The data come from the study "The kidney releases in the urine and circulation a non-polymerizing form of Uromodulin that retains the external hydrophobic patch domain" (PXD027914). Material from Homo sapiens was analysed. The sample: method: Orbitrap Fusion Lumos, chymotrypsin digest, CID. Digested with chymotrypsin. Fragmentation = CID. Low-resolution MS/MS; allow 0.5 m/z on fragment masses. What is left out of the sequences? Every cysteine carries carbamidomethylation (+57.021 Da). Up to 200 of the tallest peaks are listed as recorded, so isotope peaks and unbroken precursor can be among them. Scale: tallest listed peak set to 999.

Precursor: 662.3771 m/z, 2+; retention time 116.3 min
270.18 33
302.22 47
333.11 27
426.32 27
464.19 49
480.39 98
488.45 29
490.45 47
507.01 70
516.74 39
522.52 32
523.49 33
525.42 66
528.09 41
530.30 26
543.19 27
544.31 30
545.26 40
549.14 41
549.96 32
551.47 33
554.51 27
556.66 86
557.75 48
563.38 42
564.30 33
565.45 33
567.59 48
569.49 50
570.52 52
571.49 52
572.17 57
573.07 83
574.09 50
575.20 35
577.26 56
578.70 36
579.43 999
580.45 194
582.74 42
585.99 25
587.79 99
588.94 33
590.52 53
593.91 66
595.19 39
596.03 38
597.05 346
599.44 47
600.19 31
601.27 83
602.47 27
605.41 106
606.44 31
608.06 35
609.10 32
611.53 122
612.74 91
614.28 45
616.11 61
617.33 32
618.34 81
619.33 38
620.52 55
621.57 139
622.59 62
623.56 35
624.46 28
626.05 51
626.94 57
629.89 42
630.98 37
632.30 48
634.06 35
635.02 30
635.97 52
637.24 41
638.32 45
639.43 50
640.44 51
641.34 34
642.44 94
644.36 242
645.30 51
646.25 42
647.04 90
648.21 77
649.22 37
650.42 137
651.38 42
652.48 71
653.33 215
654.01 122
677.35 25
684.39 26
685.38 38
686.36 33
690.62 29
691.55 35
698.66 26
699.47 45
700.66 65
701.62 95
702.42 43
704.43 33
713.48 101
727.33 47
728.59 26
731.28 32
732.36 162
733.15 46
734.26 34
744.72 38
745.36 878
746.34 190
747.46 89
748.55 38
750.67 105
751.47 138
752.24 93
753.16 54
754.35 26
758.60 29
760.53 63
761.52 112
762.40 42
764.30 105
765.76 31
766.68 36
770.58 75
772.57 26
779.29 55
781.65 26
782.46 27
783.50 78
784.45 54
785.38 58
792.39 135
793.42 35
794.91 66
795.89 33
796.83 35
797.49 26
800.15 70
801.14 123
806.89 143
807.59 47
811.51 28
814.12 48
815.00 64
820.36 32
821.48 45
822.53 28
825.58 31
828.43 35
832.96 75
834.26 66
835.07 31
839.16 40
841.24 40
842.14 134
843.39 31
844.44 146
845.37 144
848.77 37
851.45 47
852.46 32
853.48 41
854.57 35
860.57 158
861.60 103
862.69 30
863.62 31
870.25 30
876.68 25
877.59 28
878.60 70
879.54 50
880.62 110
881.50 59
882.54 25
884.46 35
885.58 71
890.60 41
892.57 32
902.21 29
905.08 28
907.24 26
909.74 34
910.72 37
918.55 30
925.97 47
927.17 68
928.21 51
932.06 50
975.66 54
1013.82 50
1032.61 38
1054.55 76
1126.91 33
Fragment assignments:
579.43	b5
745.36	y7
597.05	b11++
653.33	prec-H2O++
580.45	b5 13C
746.34	y7 13C
860.57	b8
844.44	y8
861.60	b8 13C
480.39	b4
577.26	y5
975.66	b9
464.19	y4
1032.61	b10
270.18	b2
First choice: RLPLVPALDGCL
Assignment confidence: near certain, 99%
Formula: C59H102N16O16S; Mass error: +1.2 ppm; Backbone bonds with an ion: 8 of 11; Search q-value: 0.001; Source protein: Sex hormone-binding globulin (SHBG, P04278); Location: 183-194; Taxon: Homo sapiens; Stretches of unproven order: R1-L2, P3-L4, P6-A7